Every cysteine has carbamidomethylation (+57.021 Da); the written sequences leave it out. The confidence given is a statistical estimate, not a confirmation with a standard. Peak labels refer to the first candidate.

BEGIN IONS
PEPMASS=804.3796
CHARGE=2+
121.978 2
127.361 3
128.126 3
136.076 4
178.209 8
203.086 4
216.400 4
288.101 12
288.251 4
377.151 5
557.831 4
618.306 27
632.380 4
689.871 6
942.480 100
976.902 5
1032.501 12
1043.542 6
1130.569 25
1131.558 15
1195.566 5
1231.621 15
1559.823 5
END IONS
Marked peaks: y6 (618.31), y9 (942.48), y10 (1043.54), y11 (1130.57), y12 (1231.62), b4 (377.15), b3-H2O (288.10), internal MA (203.09)
Candidates, best first:
  SSMATSTPNLPGSMAR (very likely, 90%)
PTMs: none | Chemical formula: C64H110N20O24S2 | Bond coverage: 5 of 15 | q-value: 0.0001 | Protein match: MICAL-like protein 1 isoform X1 (LOC113506105, A0A7E5WV98) | Location: 545-560 | Species: Trichoplusia ni

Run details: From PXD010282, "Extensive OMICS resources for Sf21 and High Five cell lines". Species in the dataset: Spodoptera frugiperda and Trichoplusia ni. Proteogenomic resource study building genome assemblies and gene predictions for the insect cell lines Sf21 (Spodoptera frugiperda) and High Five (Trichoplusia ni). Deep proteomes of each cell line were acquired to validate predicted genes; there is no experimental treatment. Sample conditions: strain: High Five; material: cells; extract: tryptic peptides, high pH reversed-phase prefractionated; method: MaxQuant Andromeda peak list, HCD FTMS. The proteins were cleaved with trypsin. Note that fragments of known charge are reported as if singly charged.